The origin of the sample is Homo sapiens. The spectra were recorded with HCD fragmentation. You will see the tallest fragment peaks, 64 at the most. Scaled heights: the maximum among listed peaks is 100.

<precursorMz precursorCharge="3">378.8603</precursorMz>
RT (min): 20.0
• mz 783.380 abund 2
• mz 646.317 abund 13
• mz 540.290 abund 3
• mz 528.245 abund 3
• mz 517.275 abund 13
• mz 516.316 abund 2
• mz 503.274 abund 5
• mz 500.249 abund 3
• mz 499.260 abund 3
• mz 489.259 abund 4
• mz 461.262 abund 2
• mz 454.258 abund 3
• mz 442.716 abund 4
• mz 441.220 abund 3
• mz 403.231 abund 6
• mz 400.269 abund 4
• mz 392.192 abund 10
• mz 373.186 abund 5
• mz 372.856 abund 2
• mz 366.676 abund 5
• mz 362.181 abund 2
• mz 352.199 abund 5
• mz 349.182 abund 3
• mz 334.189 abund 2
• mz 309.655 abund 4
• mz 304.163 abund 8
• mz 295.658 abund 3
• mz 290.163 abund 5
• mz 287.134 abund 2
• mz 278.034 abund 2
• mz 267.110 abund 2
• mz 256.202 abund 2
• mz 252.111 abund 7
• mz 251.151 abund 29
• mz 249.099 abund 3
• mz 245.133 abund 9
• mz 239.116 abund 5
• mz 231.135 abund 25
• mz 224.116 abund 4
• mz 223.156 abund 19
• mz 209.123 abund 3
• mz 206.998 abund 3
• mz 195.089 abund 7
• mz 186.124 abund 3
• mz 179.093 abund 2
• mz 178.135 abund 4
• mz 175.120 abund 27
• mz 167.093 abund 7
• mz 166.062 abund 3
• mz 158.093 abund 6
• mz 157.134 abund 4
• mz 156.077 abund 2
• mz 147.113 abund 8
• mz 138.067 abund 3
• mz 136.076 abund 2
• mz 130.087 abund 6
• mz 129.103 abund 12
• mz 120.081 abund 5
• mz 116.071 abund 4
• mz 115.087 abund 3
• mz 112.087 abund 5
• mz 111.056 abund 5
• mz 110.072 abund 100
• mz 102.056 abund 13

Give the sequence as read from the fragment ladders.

Neutral mass 1133.559 Da (precursor m/z 378.8603, 3+).

y ions in order from the C-terminus, measured from water plus a proton (19.018):
y1 175.120: +156.102 = R
y2 304.163: +129.043 = a gap consistent with E
y3 403.231: +99.068 = V
y4 517.275: +114.044 = N
y5 646.317: +129.042 = E
y6 783.380: +137.063 = H
Last y ion to MH+: 351.19 = an open gap

Starting from a proton (1.007), the b series reads from the N-terminus:
b2 251.151: +250.144 = a gap that may be H + L/I (this step gives no order)
b3 352.199: +101.048 = T
b4 489.259: +137.060 = H

Result: [250.144 Da]THENV[129.043 Da]R, incomplete where a mass is shown.

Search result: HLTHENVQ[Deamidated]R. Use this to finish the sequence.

HL accounts for the 250.144 gap (calc. 250.143).
Q[Deamidated] accounts for the 129.043 gap (calc. 129.043).
The peptide's calculated mass is 1133.558 Da.

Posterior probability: 99%
Fragment ions:
175.12  y1
304.16  y2
403.23  y3
517.28  y4
646.32  y5
783.38  y6
392.19  y6++
442.72  y7++
499.26  y8++
251.15  b2
352.20  b3
489.26  b4
245.13  b4++
309.66  b5++
366.68  b6++
158.09  y1-NH3
287.13  y2-NH3
500.25  y4-NH3
334.19  b3-H2O
223.16  a2
461.26  a4
372.86  precursor-H2O+++
373.19  precursor-NH3+++
239.12  TH internal
249.10  HE-H2O internal
267.11  HE internal
102.06  immonium E
110.07  immonium H
112.09  immonium R-NH3